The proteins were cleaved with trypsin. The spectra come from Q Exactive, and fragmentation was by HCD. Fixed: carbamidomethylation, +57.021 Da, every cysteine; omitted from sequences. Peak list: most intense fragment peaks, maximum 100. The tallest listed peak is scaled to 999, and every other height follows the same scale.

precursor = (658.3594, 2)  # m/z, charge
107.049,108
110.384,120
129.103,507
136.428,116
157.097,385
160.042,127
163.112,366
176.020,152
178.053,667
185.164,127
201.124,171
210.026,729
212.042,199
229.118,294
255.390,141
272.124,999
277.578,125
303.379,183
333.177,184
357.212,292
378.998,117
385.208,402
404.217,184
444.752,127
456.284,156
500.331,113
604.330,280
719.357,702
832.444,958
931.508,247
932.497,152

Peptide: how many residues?
It has 13 residues.

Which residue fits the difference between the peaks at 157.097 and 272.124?
A residue mass of 115.027, that of aspartate (D), matches the observed gap of 115.027.

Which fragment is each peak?
333.177 [y3+]; 404.217 [y4+]; 604.330 [y6+]; 719.357 [y7+]; 832.444 [y8+]; 931.508 [y9+]; 157.097 [b2+]; 272.124 [b3+]; 385.208 [b4+]; 129.103 [a2+]; 357.212 [a4+]; 201.124 [SL internal]; 229.118 [DL internal]

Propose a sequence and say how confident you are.
- GVDLVLN[+0.9840]SLAADK [near certain, 99%]

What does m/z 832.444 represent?
Ion y8+ is the peak at m/z 832.444: the last 8 residues (LNSLAADK), charge 1+.

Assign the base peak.
Identity of m/z 272.124: b3+ - the first 3 residues (GVD), charge 1+.

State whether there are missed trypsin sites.
None present.